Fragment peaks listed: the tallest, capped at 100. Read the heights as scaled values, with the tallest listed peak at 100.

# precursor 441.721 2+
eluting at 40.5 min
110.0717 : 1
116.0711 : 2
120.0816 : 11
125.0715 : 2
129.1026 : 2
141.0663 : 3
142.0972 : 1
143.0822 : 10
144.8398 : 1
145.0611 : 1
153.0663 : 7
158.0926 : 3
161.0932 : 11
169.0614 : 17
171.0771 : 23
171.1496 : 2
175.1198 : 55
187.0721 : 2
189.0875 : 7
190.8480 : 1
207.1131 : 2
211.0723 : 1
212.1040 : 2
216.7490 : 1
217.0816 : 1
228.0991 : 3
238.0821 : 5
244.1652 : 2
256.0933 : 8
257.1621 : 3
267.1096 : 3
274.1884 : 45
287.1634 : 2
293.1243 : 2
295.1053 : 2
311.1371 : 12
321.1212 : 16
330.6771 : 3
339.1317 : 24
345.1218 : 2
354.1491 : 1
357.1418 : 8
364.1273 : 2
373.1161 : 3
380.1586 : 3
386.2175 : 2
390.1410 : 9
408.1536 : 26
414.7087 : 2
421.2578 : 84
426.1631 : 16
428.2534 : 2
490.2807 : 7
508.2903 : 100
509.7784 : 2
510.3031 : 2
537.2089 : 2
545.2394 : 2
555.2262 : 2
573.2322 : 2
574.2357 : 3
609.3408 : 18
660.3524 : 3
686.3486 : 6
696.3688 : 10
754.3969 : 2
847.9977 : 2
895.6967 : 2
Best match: EGSTSFVR 0.99
Formula: C37H59N11O14; Calculated mass: 881.4243 Da; Explained intensity: 66%; Backbone bonds with an ion: 6 of 7
Marked peaks: 120.0816 = imm. F | 145.0611 = int(GS) | 158.0926 = y_1-17 | 161.0932 = int(ST-28) | 169.0614 = b_2-18 | 171.0771 = int(ST-18) | 175.1198 = y_1 | 187.0721 = b_2 | 189.0875 = int(ST) | 256.0933 = b_3-18 | 257.1621 = y_2-17 | 274.1884 = y_2 | 357.1418 = b_4-18 | 421.2578 = y_3 | 490.2807 = y_4-18 | 508.2903 = y_4 | 609.3408 = y_5 | 696.3688 = y_6

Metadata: The sample was taken from Homo sapiens. The experiment used HCD for fragmentation.